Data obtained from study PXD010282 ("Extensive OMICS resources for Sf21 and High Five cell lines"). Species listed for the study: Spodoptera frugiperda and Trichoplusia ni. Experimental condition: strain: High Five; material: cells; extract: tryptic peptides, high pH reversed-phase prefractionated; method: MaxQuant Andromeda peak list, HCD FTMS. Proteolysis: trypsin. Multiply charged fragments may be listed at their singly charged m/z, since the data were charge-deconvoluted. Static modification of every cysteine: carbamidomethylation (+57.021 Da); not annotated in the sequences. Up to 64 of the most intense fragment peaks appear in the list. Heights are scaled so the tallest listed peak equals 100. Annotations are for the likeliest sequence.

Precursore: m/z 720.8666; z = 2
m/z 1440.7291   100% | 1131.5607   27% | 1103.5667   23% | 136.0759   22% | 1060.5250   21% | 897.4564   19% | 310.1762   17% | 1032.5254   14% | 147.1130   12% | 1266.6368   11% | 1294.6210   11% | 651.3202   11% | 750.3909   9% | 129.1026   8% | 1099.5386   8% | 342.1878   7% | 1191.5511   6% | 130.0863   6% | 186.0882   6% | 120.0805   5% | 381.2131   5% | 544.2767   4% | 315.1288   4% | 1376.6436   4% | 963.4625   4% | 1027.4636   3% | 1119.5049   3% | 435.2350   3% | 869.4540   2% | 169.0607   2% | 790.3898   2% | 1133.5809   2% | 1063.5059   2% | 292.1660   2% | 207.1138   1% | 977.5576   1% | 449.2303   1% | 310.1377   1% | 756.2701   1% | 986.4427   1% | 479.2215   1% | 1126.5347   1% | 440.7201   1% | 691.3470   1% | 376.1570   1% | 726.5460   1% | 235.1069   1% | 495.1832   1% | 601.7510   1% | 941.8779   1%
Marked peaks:
ion	m/z
y1 +K	147.1130
y2 +Y	310.1762
y3 +A	381.2131
y4 +Y	544.2767
y5 +F	691.3470
y9	1099.5386
b2 +AN	186.0882
b3 +R	342.1878
b6 +PPD	651.3202
b7 +V	750.3909
b8 +F	897.4564
b8++	449.2303
b9 +Y	1060.5250
b10 +A	1131.5607
b11 +Y	1294.6210
y1-H2O	129.1026
y1-NH3	130.0863
y2-H2O	292.1660
b2-NH3	169.0607
b8-NH3++	440.7201
a9	1032.5254
a10	1103.5667
parent	1440.7291
internal YA-CO	207.1138
internal YA	235.1069
internal PPD	310.1377
imm(F)	120.0805
imm(Y)	136.0759
Proposed sequence: ANRPPDVFYAYK (prob. 0.99)
Precursor mass error: -0.8 ppm
Intensity explained: 86%
Bonds covered: 8 of 11
Neutral mass: 1439.719 Da
Stretches of unproven order: A1-N2, P4-D6